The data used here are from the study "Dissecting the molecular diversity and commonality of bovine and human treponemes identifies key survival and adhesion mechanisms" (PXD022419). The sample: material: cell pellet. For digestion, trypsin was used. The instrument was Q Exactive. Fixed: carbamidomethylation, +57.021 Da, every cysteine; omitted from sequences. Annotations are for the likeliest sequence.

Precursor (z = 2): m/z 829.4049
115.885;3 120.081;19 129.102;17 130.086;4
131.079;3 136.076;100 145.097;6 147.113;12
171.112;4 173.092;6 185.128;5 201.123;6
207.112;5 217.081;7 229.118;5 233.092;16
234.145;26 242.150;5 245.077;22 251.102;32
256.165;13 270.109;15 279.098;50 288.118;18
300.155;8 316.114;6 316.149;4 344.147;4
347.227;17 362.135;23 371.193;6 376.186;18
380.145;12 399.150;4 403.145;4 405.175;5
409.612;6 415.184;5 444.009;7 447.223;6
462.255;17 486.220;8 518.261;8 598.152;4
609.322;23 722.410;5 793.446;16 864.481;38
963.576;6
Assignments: immonium Y = 136.076, b2 = 279.098, y8 = 864.481, a2 = 251.102, y2 = 234.145, y5 = 609.322, b3-H2O = 362.135, internal DE = 245.077, immonium F = 120.081, internal LFD = 376.186, internal DTA = 288.118, y3 = 347.227, y1-H2O = 129.102, y4 = 462.255, y7 = 793.446, internal DTA-H2O = 270.109, internal AAL = 256.165, y1 = 147.113, b3 = 380.145, internal EVA = 300.155, internal DT = 217.081, internal TA = 173.092, internal LS = 201.123, internal EVAA = 371.193, internal ADE = 316.114, internal TA-CO = 145.097, internal ALFD = 447.223, y6 = 722.410, internal ADEV = 415.184, internal VAA = 242.150, internal EV = 229.118, internal AL = 185.128, y1-NH3 = 130.086, internal DTAD = 403.145, internal DEV = 344.147, internal DLS = 316.149, internal VA = 171.112
Sequence: YDTADEVAALFDLSK
Certainty: confident, 99%
Close rivals: n/a
Modified residues: none
Monoisotopic mass: 1656.7883 Da
Explained intensity: 89%
Bond coverage: 10 of 14
Protein match: Cys/Met metabolism PLP-dependent enzyme (Modular protein) (FUT82_05550, A0A0B7GZS7)
Precursor neutral mass: 1656.795 Da